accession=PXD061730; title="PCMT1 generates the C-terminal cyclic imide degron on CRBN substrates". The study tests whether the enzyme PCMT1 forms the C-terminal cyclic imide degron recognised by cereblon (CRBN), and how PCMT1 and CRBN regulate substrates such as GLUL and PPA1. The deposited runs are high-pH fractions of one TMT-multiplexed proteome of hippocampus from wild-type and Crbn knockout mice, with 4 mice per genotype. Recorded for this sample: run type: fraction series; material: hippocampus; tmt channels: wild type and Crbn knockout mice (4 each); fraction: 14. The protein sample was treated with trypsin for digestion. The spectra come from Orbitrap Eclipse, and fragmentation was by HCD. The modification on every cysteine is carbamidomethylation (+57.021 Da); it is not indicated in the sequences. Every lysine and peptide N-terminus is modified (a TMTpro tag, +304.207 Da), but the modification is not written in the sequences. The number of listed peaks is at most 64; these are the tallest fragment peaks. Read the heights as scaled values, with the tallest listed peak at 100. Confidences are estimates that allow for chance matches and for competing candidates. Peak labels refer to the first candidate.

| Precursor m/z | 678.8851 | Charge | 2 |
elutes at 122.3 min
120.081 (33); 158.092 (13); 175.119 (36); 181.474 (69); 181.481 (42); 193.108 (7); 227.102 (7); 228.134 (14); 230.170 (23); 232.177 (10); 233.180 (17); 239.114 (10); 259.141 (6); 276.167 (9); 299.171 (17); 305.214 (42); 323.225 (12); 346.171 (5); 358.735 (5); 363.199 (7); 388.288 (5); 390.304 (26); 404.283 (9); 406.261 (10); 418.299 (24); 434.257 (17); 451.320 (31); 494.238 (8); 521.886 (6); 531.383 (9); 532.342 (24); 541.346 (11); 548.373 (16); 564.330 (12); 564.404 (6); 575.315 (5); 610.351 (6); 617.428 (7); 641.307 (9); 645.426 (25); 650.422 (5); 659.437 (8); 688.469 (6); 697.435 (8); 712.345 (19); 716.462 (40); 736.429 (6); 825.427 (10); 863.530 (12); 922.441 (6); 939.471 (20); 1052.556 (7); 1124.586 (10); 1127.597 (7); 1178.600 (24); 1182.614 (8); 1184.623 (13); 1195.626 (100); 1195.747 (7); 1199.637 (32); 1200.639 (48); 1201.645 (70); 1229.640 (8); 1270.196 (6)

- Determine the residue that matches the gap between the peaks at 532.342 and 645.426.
  Gap 113.084: leucine or isoleucine (L/I), residue mass 113.084.

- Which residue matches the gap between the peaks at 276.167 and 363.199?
  For a gap of 87.032, the match is serine (S), with residue mass 87.032.

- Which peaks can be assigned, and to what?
  cleaved tag at 305.214; b4 at 716.462; y1 at 175.119; imm(F) at 120.081; a1 at 390.304; b3 at 645.426; b1 at 418.299; b2 at 532.342; y8 at 939.471; y6 at 712.345; int(NLA) at 299.171; y1-NH3 at 158.092; b5 at 863.530; y7 at 825.427; y2 at 276.167; y5 at 641.307; y4 at 494.238; y3 at 363.199; a3 at 617.428; y8-NH3 at 922.441; y2-NH3 at 259.141; a4 at 688.469; y3-NH3 at 346.171

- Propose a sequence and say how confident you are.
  {"INLAFMSTR": 0.99}

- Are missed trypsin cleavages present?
  No site was missed.

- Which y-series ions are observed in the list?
  y1, y2, y3, y4, y5, y6, y7 and y8.

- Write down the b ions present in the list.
  b1, b2, b3, b4 and b5.

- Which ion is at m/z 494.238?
  The signal at m/z 494.238 is annotated y4: the last 4 residues (MSTR), charge 1+.